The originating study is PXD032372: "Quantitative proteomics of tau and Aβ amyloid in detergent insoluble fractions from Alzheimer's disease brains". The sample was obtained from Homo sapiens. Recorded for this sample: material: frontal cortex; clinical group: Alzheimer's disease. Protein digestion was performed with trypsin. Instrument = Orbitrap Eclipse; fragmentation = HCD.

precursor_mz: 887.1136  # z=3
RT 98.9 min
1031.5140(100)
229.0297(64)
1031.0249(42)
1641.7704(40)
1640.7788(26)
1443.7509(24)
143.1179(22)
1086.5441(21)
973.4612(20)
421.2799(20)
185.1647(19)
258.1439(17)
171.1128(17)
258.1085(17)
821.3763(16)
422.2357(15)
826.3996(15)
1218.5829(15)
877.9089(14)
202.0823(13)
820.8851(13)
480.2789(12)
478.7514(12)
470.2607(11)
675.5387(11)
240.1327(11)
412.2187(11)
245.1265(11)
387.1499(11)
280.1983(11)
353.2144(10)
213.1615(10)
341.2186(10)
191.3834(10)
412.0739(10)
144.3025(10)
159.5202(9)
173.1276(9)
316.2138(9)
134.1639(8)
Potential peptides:
  VLQEEPPLLPGHMGFSGDFQSFVK - fairly confident, 90%
Elemental formula: C123H183N29O35S
Monoisotopic mass: 2658.3152 Da
Precursor error: +1.4 ppm
Explained intensity: 33%
Protein's organism: Homo sapiens
Measured neutral mass: 2658.319 Da
Fragment ions: 185.1647 = a2+, 213.1615 = b2+, 341.2186 = b3+, 387.1499 = QEE internal, 421.2799 = PPLL internal, 470.2607 = b4+, 480.2789 = y4+, 820.8851 = y15++, 1031.0249 = y19++, 1086.5441 = y20-H2O++, 1218.5829 = y11+, 1640.7788 = y15+, 1641.7704 = y15+ M+1